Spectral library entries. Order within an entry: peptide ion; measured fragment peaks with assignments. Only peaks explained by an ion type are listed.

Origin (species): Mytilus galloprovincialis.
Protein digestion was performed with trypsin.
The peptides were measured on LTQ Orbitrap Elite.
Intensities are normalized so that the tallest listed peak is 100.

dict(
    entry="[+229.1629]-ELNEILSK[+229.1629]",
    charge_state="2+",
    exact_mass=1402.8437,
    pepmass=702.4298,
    peakList={230.17: (100, "whole tag"), 331.22: (18, "a1"), 359.21: (31, "b1"), 376.28: (38, "y1"), 463.31: (19, "y2"), 472.30: (12, "b2"), 576.39: (18, "y3"), 586.34: (19, "b3"), 687.39: (15, "a4"), 689.48: (14, "y4"), 715.38: (46, "b4"), 818.52: (8, "y5"), 828.46: (33, "b5"), 932.56: (11, "y6"), 941.55: (16, "b6"), 1045.65: (9, "y7"), 1403.85: (32, "precursor")}
)
Estimated confidence: confident

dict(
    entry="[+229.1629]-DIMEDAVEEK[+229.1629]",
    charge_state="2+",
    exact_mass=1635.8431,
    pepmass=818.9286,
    peakList={230.17: (100, "whole tag"), 345.20: (47, "b1"), 376.28: (39, "y1"), 430.29: (16, "a2"), 458.28: (31, "b2"), 589.32: (20, "b3"), 733.43: (17, "y4"), 804.46: (17, "y5"), 833.39: (39, "b5"), 904.43: (30, "b6"), 1292.65: (24, "y9")}
)
Estimated confidence: confident

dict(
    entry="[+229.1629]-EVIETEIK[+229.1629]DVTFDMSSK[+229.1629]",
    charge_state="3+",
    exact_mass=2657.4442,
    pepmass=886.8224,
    peakList={230.17: (100, "whole tag"), 331.22: (14, "a1"), 359.21: (45, "b1"), 376.28: (16, "y1"), 430.29: (15, "a2"), 458.28: (39, "b2"), 463.31: (16, "y2"), 550.34: (12, "y3"), 571.37: (20, "b3"), 681.38: (41, "y4"), 700.41: (34, "b4"), 796.41: (26, "y5"), 801.45: (17, "b5"), 902.51: (6, "a6"), 930.50: (38, "b6"), 943.48: (30, "y6"), 1043.58: (14, "b7"), 1044.51: (33, "y7"), 1143.59: (29, "y8"), 1258.62: (32, "y9"), 1515.87: (11, "b9")}
)
Estimated confidence: confident